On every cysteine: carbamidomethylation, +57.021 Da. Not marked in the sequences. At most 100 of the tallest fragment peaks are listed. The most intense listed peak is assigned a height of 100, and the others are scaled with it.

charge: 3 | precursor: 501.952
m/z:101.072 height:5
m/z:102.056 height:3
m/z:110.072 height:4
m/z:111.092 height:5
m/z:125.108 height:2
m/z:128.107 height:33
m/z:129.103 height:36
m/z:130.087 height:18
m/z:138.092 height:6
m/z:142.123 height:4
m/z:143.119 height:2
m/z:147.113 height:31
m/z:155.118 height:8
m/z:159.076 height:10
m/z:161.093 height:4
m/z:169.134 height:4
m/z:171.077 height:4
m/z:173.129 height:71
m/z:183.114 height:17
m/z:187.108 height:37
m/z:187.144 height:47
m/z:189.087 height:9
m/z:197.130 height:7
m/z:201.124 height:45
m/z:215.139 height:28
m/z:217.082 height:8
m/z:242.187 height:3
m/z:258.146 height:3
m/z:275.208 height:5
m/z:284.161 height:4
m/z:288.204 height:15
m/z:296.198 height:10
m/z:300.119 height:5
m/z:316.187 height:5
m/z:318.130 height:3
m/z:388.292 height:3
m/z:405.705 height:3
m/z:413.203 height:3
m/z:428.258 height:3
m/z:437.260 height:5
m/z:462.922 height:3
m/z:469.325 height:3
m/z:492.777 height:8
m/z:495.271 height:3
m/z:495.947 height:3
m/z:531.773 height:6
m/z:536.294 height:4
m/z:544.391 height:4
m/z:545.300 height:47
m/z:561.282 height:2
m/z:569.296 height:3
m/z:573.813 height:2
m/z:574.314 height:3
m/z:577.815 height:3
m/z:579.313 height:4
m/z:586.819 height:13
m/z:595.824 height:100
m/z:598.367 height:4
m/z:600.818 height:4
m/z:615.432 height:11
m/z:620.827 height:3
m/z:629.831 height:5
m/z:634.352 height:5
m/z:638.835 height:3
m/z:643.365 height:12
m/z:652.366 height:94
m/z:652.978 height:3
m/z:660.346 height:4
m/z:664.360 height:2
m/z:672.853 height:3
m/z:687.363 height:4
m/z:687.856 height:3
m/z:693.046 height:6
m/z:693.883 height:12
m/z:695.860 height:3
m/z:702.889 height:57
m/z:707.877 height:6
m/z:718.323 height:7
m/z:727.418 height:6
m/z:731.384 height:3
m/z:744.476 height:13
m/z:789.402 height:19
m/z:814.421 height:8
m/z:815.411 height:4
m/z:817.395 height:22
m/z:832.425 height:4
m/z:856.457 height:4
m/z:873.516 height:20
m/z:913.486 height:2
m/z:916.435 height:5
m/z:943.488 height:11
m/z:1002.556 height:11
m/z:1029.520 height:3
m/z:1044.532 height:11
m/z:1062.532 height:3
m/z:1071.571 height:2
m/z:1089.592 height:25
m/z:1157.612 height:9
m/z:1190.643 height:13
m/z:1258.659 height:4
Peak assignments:
147.113: y1
275.208: y2
388.292: y3
544.391: y4
615.432: y5
744.476: y6
873.516: y7
437.260: y7(2+)
1002.556: y8
1089.592: y9
545.300: y9(2+)
1190.643: y10
595.824: y10(2+)
652.366: y11(2+)
702.889: y12(2+)
201.124: b2
129.103: y1-H2O
130.087: y1-NH3
428.258: y7-H2O(2+)
492.777: y8-H2O(2+)
536.294: y9-H2O(2+)
586.819: y10-H2O(2+)
643.365: y11-H2O(2+)
693.883: y12-H2O(2+)
183.114: b2-H2O
296.198: b3-H2O
173.129: a2
495.947: parent-H2O(3+)
161.093: int TS-CO
171.077: int TS-H2O
187.144: int TL-CO
189.087: int TS
197.130: int TL-H2O
215.139: int TL
217.082: int SE
242.187: int LK
300.119: int TSE-H2O
316.187: int TLT
318.130: int TSE
469.325: int ARLK
102.056: immonium E
Best hit: VTLTSEEEARLKK (confidence 99%)
Mods: none
Calculated mass: 1502.8304 Da
Intensity explained: 69%
Bonds covered: 12 of 12
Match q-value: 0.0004
From protein: L-lactate dehydrogenase A chain (LDHA, P00338)
Location: 306-318
Measured neutral mass: 1502.834 Da

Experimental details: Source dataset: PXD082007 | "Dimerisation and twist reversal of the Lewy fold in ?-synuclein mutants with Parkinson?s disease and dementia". Organism: Homo sapiens. Enzymatic digestion was performed using trypsin. Precursor fragmentation: HCD.